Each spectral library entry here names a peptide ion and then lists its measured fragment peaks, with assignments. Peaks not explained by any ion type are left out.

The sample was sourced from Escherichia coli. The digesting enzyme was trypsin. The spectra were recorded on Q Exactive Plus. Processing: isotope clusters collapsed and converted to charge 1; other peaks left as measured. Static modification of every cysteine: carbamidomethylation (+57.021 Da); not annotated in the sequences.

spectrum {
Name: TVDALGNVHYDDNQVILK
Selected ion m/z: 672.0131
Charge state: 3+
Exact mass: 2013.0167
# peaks
101.071|9 "immonium Q"
129.102|9 "y1-H2O"
130.086|4 "y1-NH3"
136.076|5 "immonium Y"
147.113|5 "y1"
173.128|87 "a2"
201.123|21 "b2"
260.197|9 "y2"
316.151|12 "b3"
373.279|5 "y3"
387.187|12 "b4"
500.271|3 "b5"
849.948|8 "y15 2+"
1107.562|10 "y9"
1244.627|7 "y10"
1343.712|4 "y11"
1514.748|14 "y13"
1627.840|12 "y14"
1796.882|9 "y16-NH3"
1813.905|100 "y16"
}
Confidence: 99%

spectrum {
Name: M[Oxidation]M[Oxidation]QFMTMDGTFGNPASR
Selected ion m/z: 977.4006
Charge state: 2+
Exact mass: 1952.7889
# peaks
295.078|35 "b2"
430.241|100 "y4"
906.432|61 "y9"
1021.470|39 "y10"
1152.509|26 "y11"
1253.555|81 "y12"
1384.603|31 "y13"
1531.654|26 "y14"
}
Confidence: 99%

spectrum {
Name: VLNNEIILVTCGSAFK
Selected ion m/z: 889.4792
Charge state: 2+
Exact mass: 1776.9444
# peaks
185.165|29 "a2"
213.160|13 "b2"
229.094|8 "internal NN"
294.182|5 "y2"
358.137|28 "internal NNE"
471.219|14 "internal LNNE"
509.274|5 "y5"
553.258|20 "b5-NH3"
570.291|32 "b5"
666.353|8 "b6-NH3"
669.299|7 "y6"
770.349|64 "y7"
779.430|12 "b7-NH3"
869.417|73 "y8"
982.502|100 "y9"
1095.587|98 "y10"
1208.659|46 "y11"
}
Confidence: 99%